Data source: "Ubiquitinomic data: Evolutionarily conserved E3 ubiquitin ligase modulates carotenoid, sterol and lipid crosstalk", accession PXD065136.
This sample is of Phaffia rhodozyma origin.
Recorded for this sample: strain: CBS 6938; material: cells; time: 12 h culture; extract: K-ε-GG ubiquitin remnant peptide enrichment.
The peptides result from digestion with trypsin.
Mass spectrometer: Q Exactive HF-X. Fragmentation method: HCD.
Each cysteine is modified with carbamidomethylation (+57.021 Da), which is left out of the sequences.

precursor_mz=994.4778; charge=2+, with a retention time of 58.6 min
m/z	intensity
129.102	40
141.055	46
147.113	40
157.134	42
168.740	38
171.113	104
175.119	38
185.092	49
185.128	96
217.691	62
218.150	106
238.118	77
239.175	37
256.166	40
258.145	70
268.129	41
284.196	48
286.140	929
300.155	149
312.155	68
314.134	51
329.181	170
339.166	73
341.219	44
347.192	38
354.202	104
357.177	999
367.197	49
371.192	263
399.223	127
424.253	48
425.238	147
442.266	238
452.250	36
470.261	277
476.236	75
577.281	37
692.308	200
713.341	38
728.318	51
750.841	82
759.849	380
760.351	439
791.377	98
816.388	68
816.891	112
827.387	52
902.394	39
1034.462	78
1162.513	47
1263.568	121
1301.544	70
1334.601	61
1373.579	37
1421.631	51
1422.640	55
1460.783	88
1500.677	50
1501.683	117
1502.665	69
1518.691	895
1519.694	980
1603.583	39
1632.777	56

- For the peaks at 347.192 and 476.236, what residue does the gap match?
  Spacing 129.044 -> glutamate (E), residue mass 129.043.

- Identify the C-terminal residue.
  Lysine [K].

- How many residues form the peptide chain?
  Residues: 19.

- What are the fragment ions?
  y1 +K at 147.113, y2 +A at 218.150, y3 +E at 347.192, y4 +E at 476.236, y6 +SE at 692.308, y7 +V at 791.377, y9 +NE at 1034.462, y10 +Q at 1162.513, y11 +T at 1263.568, y12 +A at 1334.601, y13 +S at 1421.631, y14 +P at 1518.691, y14^2 at 759.849, y15^2 +L at 816.388, b3 +ADV at 286.140, b4 +A at 357.177, b5 +L at 470.261, y1-H2O at 129.102, y3-H2O at 329.181, y14-H2O at 1500.677, y14-H2O^2 at 750.841, b3-H2O at 268.129, b4-H2O at 339.166, b5-H2O at 452.250, a3 at 258.145, a5 at 442.266, AL-CO internal at 157.134, VA internal at 171.113, PS internal at 185.092, AL internal at 185.128, VAL internal at 284.196, DVAL internal at 399.223, y14^2 M+1 at 760.351, y15^2 M+1 at 816.891, y13 M+1 at 1422.640, y14 M+1 at 1519.694

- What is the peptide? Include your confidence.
  ADVALPSATQNEVSEEEAK 0.99

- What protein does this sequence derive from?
  Glutamate dehydrogenase (gdhA, C6EVR5), residues 307 to 325.

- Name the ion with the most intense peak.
  The ion observed at m/z 357.177 is b4. It represents the first 4 residues (ADVA), charge 1+.

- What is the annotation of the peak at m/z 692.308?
  Ion: y6. m/z: 692.308. Corresponds to the last 6 residues (SEEEAK), charge 1+.